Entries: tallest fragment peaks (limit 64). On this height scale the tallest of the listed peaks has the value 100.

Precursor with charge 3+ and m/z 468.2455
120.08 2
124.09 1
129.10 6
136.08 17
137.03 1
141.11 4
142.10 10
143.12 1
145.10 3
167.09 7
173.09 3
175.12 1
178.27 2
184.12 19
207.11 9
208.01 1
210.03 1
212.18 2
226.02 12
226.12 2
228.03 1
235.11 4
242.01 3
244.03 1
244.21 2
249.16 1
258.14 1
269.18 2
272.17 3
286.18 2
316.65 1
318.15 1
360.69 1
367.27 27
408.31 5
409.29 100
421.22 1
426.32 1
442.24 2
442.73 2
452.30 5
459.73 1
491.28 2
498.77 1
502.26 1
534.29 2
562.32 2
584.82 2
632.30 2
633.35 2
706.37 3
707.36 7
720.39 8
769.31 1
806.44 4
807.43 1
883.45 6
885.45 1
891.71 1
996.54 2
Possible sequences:
1. YATALYSAASKEK [99%]
Mods: none; Chemical formula: C63H99N15O21; Calculated mass: 1401.7140 Da; Mass error: +0.5 ppm; Intensity explained: 22%; Bonds covered: 8 of 12; Organism: Mus musculus; Precursor neutral mass: 1401.715 Da
Annotation: y4 = 491.28; y5 = 562.32; y6 = 633.35; y7 = 720.39; y7++ = 360.69; y8 = 883.45; y8++ = 442.24; y9 = 996.54; y9++ = 498.77; y10++ = 534.29; y11++ = 584.82; b2 = 235.11; y1-H2O = 129.10; y2-H2O = 258.14; b3-H2O = 318.15; b5-H2O = 502.26; a2 = 207.11; immonium Y = 136.08

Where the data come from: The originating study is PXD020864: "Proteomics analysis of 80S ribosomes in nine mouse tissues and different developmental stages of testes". In terms of species, the sample is from Mus musculus. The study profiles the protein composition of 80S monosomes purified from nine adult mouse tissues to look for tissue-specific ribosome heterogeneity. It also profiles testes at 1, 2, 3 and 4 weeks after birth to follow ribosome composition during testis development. The sample: material: brain; time: adult; extract: 80S ribosome (monosome) proteins. Protease: trypsin. Instrument and fragmentation method: Orbitrap Fusion Lumos, HCD.